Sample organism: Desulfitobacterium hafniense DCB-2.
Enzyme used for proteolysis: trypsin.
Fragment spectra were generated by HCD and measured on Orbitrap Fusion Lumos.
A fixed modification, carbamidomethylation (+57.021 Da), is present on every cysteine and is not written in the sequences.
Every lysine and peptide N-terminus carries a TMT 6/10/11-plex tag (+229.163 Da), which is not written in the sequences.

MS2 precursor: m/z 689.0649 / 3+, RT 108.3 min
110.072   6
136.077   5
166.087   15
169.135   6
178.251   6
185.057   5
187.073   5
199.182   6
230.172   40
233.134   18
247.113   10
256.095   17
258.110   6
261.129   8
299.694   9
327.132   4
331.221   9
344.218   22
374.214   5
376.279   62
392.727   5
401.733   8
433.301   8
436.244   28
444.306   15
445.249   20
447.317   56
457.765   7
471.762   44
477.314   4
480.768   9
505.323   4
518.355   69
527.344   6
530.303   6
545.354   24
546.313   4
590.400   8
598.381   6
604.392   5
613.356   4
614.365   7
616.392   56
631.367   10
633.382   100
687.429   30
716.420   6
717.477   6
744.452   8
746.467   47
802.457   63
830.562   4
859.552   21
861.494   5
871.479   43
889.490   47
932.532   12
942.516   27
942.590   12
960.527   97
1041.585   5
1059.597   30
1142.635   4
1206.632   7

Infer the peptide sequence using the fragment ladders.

A neutral mass of 2064.173 Da follows from the precursor at m/z 689.0649 with charge 3+.

With water plus a proton (19.018) as the starting point, the y ladder from the C-terminus reads:
y1 376.279: +357.261 = K(+229.16)
y2 447.317: +71.038 = A
y3 518.355: +71.038 = A
y4 633.382: +115.027 = D
y5 746.467: +113.085 = L/I
y6 859.552: +113.085 = L/I
What remains between the final y ion and the whole peptide (MH+)? 1205.63 = a stretch of undetermined residues

In the b series, reading runs from the N-terminus and begins at a proton (1.007):
b1 331.221: +330.214 = T with the terminal +229.16
b2 444.306: +113.085 = L/I
b3 545.354: +101.048 = T
b4 616.392: +71.038 = A
b5 687.429: +71.037 = A
b6 802.457: +115.028 = D
b7 889.490: +87.033 = S
b8 960.527: +71.037 = A
b9 1059.597: +99.070 = V
b10 1206.632: +147.035 = M(+15.99)

With a calculated mass of 2064.154 Da, TLTAADSAVM[Oxidation]LIDAAK is the matched peptide. Telling L from I takes more than these masses.

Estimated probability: 99%
Ion assignments: 187.073 is AD internal, 230.172 is whole tag, 233.134 is M[Oxidation]L-CO internal, 247.113 is VM[Oxidation] internal, 258.110 is AAD internal, 261.129 is M[Oxidation]L internal, 331.221 is b1, 374.214 is M[Oxidation]LI internal, 376.279 is y1, 444.306 is b2, 447.317 is y2, 518.355 is y3, 527.344 is b3-H2O, 545.354 is b3, 598.381 is b4-H2O, 616.392 is b4, 633.382 is y4, 687.429 is b5, 746.467 is y5, 802.457 is b6, 859.552 is y6, 861.494 is a7, 871.479 is b7-H2O, 889.490 is b7, 932.532 is a8, 942.516 is b8-H2O, 942.590 is y7-CH4SO, 960.527 is b8, 1041.585 is b9-H2O, 1059.597 is b9, 1142.635 is b10-CH4SO, 1206.632 is b10